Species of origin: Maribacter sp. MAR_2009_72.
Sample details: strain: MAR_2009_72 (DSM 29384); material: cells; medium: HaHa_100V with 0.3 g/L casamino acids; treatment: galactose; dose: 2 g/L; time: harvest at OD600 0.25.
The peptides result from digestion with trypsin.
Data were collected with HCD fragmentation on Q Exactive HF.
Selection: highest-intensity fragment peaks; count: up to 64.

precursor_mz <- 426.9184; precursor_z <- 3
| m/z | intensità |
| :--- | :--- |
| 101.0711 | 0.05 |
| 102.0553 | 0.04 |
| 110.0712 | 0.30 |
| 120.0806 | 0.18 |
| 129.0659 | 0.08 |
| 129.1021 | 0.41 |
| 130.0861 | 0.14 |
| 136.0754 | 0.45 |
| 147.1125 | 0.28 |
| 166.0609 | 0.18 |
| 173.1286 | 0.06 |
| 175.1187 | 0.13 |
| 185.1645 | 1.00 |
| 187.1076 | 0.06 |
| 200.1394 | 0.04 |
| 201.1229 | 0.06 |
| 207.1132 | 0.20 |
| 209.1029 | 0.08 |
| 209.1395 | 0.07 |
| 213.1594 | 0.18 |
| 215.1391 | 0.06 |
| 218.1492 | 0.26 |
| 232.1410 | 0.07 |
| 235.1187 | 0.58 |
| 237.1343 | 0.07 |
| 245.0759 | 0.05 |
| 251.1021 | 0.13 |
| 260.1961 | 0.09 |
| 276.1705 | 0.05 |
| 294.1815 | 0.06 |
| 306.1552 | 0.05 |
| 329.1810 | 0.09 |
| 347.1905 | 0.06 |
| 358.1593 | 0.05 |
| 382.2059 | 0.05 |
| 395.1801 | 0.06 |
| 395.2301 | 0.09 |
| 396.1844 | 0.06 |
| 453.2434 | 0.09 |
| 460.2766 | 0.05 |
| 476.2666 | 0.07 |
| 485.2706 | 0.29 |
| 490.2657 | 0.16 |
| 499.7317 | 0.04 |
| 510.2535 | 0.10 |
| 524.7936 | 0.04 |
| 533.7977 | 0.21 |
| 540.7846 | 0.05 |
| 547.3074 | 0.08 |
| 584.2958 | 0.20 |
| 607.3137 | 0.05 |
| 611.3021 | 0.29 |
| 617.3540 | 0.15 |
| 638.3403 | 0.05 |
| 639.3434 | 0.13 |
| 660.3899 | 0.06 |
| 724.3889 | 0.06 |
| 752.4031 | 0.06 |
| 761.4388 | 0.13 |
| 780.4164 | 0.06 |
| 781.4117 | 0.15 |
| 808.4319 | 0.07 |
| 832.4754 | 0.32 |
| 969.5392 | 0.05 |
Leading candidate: LVPHATLSIEAK [high, 99%]
Monoisotopic mass: 1277.7343 Da | Matched intensity: 55% | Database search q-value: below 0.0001 | Residues whose order the peaks leave open: L1-V2
Fragment ions:
m/z 102.0553: imm E
m/z 110.0712: imm H
m/z 129.1021: y1-18
m/z 130.0861: y1-17
m/z 147.1125: y1
m/z 185.1645: a2
m/z 200.1394: y2-18
m/z 201.1229: y2-17
m/z 209.1029: int HA
m/z 213.1594: b2
m/z 215.1391: int TL
m/z 218.1492: y2
m/z 235.1187: int PH
m/z 306.1552: int PHA
m/z 329.1810: y3-18
m/z 347.1905: y3
m/z 460.2766: y4
m/z 476.2666: y9-18^2+
m/z 485.2706: y9^2+
m/z 524.7936: y10-18^2+
m/z 533.7977: y10^2+
m/z 547.3074: y5
m/z 660.3899: y6
m/z 761.4388: y7
m/z 832.4754: y8
m/z 969.5392: y9